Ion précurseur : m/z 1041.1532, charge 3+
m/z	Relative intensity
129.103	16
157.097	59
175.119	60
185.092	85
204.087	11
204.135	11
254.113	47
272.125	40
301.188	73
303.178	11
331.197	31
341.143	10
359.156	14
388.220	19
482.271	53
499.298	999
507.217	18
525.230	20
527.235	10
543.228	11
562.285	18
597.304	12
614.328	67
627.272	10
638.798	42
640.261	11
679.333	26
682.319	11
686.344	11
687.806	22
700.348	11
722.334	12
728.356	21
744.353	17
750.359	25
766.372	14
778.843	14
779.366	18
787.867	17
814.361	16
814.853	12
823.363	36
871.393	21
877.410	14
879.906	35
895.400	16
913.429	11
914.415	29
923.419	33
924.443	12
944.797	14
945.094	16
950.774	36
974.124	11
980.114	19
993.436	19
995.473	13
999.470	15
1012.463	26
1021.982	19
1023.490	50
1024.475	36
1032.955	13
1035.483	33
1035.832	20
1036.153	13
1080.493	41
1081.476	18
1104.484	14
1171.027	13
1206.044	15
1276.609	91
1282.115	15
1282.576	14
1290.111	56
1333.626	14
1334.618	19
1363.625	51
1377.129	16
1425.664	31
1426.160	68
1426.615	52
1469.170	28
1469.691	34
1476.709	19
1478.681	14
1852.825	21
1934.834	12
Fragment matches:
ion	m/z
y1-18	129.10
a2	157.10
b2	185.09
y2	204.14
b3-18	254.11
b3	272.13
y3	301.19
int(SPSS)	359.16
y4	388.22
b6-18	525.23
y6	562.29
y13^2	638.80
y14^2	682.32
b15^2	722.33
y8	750.36
y16-17^2	787.87
b17-18^2	814.36
b17-17^2	814.85
b17^2	823.36
b18-17^2	871.39
b18^2	879.91
b19-18^2	914.42
b19^2	923.42
y29^3	950.77
y10	993.44
b11	995.47
b21-18^2	1012.46
precursor-17^3	1035.48
y11	1080.49
y24^2	1206.04
y13	1276.61
y26^2	1290.11
y27^2	1333.63
y14	1363.63
y28^2	1377.13
y29^2	1425.66
y29^2 13C	1426.16
b15-17	1426.62
y30^2	1469.17
y15	1476.71
y19	1852.83
Proposed peptide: SPSPSSPAAVNHHSSSDISPVSNESTSSSPGK
Confidence: 0.99
Alternative assignments: none
Modified residues: none
Molecular formula: C127H201N39O53
Intensity explained: 41%
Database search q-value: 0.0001
Species: Homo sapiens
Observed mass: 3120.438 Da
Residues the ladder does not order: S1-P2, P7-A8, A9-N11, S16-D17, P20-V21, N23-E24, S25-T26, G31-K32

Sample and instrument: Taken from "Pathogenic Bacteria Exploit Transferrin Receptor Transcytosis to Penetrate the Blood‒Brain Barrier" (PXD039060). The sample was sourced from Homo sapiens. Sample details: strain: HBMEC (human brain microvascular endothelial cells). The digesting enzyme was trypsin. Fragmentation: HCD; instrument: Q Exactive HF.